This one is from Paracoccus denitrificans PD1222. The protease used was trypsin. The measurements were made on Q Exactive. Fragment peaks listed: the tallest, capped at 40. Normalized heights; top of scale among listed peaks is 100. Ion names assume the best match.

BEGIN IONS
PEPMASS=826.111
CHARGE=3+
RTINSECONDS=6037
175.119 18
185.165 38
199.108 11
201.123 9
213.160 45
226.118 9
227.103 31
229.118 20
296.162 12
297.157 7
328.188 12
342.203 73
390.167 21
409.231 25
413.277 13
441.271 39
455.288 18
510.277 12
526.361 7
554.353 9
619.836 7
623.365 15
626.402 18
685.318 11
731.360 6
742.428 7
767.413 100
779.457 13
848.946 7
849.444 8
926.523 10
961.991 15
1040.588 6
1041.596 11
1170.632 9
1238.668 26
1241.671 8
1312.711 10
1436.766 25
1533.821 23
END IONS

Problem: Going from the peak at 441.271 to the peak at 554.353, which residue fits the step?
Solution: The spacing comes out at 113.082. That corresponds to leucine or isoleucine (L/I), residue mass 113.084.

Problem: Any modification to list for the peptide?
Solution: Modifications to report: none.

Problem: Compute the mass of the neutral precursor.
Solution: Using (m/z − 1.00728) × 3, the mass is 2475.311 Da.

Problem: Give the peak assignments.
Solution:
  175.119 y1 +R
  409.231 y3 +PH
  510.277 y4 +T
  623.365 y5 +L
  779.457 y7 +GV
  926.523 y8 +F
  619.836 y11++ +PSQ
  1436.766 y13 +PT
  1533.821 y14 +P
  767.413 y14++
  848.946 y15++ +Y
  961.991 y17++ +PE
  213.160 b2 +LV
  342.203 b3 +E
  441.271 b4 +V
  554.353 b5 +L
  1238.668 b11
  185.165 a2
  413.277 a4
  526.361 a5
  199.108 internal PT
  201.123 internal VE-CO
  227.103 internal PE
  229.118 internal VE
  296.162 internal PPT
  328.188 internal VEV
  390.167 internal PEY
  685.318 internal PEYPPT
  849.444 y15++ iso1

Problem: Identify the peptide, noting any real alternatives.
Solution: LVEVLPEYPPTPSQFGVLTPHR
Probability correct: 0.99
Competing matches: none

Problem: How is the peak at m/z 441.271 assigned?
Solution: Identity of m/z 441.271: b4 - the first 4 residues (LVEV), charge 1+.

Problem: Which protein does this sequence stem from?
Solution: Transcriptional regulator, LysR family (Pden_4256, A1B9X6), residues 254 to 275.

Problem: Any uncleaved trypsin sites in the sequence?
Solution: Count: 0.

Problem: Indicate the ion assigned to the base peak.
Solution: m/z 767.413, ion y14++, the last 14 residues (PPTPSQFGVLTPHR), charge 2+.